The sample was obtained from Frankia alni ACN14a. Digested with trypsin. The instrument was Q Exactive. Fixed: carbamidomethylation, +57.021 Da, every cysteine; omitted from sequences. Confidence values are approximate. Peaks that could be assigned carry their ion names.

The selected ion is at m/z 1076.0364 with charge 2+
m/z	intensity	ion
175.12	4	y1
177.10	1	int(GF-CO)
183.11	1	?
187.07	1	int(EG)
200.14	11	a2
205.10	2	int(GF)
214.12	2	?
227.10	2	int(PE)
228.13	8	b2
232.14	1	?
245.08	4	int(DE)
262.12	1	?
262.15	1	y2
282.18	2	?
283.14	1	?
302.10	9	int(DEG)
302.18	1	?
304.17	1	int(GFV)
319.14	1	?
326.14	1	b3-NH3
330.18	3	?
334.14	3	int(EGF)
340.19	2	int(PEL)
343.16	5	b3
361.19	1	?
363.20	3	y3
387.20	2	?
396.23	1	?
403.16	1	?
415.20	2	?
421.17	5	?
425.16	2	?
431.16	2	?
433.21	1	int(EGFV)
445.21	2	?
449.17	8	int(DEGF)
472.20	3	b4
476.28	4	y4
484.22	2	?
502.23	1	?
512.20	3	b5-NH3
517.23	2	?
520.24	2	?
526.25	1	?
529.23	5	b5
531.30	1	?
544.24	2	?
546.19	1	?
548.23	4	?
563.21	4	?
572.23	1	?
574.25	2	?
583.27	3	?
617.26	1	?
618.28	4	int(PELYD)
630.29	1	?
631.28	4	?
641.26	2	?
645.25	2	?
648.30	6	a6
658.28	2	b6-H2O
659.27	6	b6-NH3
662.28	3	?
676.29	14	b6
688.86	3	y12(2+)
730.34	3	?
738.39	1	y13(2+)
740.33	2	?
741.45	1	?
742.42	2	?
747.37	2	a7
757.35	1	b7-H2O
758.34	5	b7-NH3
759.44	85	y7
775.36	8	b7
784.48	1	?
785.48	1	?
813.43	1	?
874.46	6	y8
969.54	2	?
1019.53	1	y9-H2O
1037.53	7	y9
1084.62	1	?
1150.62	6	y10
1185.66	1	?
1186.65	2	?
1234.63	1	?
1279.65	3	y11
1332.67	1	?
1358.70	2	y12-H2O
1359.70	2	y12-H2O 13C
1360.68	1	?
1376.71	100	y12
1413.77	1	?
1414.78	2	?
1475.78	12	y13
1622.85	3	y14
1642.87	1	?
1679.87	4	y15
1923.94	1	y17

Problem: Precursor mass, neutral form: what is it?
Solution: A neutral mass of 2150.058 Da follows from (m/z − 1.00728) × 2.

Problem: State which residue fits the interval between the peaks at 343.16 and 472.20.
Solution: The separation is 129.04, consistent with glutamate (E) at residue mass 129.04.

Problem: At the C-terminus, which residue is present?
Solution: R (arginine).

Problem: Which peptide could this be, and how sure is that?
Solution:
  NIDEGFVPELYDPSVLTSR - confident

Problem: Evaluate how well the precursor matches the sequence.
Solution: The error is +2.4 ppm relative to the theoretical m/z of 1076.0339.

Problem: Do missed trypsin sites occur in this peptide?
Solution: No missed sites.